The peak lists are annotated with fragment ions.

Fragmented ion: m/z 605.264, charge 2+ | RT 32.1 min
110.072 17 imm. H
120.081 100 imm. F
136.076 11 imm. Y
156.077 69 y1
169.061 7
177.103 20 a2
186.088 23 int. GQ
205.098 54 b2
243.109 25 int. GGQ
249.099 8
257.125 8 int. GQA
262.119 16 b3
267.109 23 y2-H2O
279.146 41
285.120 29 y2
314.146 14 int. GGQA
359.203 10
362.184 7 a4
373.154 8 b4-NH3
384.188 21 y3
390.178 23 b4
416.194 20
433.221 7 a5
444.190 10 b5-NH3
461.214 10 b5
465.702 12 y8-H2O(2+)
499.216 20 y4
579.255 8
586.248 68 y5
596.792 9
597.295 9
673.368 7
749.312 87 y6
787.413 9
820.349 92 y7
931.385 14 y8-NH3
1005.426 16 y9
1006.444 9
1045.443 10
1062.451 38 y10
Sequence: FGGQAYSDVEH
Conf.: high
Elemental formula: C53H72N14O19 | Matched intensity: 85% | Backbone bonds with an ion: 10 of 10 | Observed mass: 1208.513 Da

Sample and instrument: Source species: Homo sapiens. Precursor fragmentation: HCD.